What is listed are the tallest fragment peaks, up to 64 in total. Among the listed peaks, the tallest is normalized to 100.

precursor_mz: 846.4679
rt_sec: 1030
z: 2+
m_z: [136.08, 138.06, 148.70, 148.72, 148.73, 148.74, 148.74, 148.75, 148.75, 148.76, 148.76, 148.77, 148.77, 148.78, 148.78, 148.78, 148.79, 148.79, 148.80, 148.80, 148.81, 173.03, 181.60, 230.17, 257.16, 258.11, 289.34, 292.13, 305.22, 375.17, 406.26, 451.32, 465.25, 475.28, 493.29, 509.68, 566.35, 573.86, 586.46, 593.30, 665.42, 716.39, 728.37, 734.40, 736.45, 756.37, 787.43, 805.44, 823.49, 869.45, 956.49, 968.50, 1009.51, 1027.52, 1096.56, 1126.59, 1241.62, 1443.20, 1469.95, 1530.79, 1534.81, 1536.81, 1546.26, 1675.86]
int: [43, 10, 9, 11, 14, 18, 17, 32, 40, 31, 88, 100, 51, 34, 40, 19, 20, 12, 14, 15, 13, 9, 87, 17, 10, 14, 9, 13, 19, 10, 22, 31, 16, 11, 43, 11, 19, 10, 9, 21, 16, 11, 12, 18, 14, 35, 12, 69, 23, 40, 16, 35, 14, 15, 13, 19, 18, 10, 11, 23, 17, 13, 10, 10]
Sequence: [TMTpro]-C[Carbamidomethyl]QYISAVDK[TMTpro], firm
Formula: C62[13C]14H124N14[15N]4O22S
Monoisotopic mass: 1690.9209 Da
Explained intensity: 25%
Bond coverage: 8 of 8
Measured neutral mass: 1690.921 Da
Peak labels: 136.08 = imm(Y), 869.45 = b4, 756.37 = b3, 451.32 = y1, 823.49 = y5, 593.30 = b2, 566.35 = y2, 1126.59 = b7, 305.22 = intact tag, 1241.62 = b8, 465.25 = b1, 665.42 = y3, 956.49 = b5, 1027.52 = b6, 736.45 = y4, 1009.51 = b6-H2O, 728.37 = a3

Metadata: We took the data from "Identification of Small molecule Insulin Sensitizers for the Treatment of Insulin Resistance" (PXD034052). Sample species: Mus musculus. Experimental condition: multiplex: pooled TMTpro-16plex channels of mixed experimental conditions. The proteins had been digested by trypsin. Note that the data were acquired on Orbitrap Eclipse with HCD fragmentation.